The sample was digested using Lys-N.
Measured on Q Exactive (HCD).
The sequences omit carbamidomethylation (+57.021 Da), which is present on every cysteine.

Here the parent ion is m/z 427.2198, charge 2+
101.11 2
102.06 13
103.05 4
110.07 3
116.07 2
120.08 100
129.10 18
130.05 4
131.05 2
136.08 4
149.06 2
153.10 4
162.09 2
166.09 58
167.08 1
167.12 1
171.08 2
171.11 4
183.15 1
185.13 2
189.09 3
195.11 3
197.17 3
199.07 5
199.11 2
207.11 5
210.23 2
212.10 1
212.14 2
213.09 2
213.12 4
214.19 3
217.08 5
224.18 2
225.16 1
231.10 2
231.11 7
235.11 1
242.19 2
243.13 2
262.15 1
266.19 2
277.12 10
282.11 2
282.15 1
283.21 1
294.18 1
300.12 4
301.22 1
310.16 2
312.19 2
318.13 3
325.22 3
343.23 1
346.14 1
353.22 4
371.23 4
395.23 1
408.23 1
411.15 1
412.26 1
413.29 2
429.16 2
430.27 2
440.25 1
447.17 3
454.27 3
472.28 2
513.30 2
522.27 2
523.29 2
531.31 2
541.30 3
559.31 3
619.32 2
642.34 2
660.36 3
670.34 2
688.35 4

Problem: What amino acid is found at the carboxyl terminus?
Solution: Phenylalanine, F.

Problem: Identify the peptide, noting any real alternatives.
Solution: KIETSEF
Match probability: 0.99

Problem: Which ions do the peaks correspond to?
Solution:
mz,ion
101.11,a1
102.06,imm. E
120.08,imm. F
166.09,y1
171.08,TS-H2O internal
189.09,TS internal
199.07,SE-H2O internal
213.09,ET-H2O internal
214.19,a2
217.08,SE internal
224.18,b2-H2O
225.16,b2-NH3
231.10,ET internal
242.19,b2
243.13,IE internal
277.12,y2-H2O
300.12,ETS-H2O internal
318.13,ETS internal
343.23,a3
353.22,b3-H2O
371.23,b3
447.17,ETSE internal
454.27,b4-H2O
472.28,b4
531.31,a5
541.30,b5-H2O
559.31,b5
660.36,a6
670.34,b6-H2O
688.35,b6